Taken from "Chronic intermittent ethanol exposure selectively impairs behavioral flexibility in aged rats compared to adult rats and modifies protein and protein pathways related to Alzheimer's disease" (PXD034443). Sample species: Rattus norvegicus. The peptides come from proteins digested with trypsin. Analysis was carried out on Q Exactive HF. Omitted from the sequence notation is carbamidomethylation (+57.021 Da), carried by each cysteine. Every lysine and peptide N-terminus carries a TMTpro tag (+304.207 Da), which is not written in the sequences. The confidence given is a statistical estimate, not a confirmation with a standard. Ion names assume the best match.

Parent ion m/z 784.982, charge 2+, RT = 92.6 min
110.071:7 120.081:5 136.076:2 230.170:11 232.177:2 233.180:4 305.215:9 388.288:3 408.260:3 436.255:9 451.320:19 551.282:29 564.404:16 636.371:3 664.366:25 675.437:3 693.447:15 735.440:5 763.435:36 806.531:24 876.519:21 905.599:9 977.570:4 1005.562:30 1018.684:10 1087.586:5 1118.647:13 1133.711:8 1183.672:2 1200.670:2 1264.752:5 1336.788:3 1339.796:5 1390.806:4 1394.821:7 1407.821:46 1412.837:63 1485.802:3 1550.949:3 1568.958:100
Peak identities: 1568.958 parent, 763.435 b4, 1005.562 b6, 551.282 b2, 664.366 b3, 806.531 y4, 876.519 b5, 451.320 y1, 564.404 y2, 693.447 y3, 1118.647 b7, 1018.684 y6, 436.255 b1, 905.599 y5, 305.215 tag ion, 1133.711 y7, 735.440 a4, 977.570 a6, 408.260 a1, 636.371 a3, 675.437 y3-H2O
Call: MDLVLELK
Estimated probability: 99%
Modified residues: only the fixed ones
Molecular formula: C59[13C]14H127N11[15N]4O19S
Calculated monoisotopic mass: 1567.9504 Da
Intensity explained: 68%
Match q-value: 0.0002
Protein match: Inositol 1,4,5-trisphosphate-gated calcium channel ITPR1 (Itpr1, P29994)
Position in protein: 2082-2089
Observed mass: 1567.949 Da
Residues the ladder does not order: none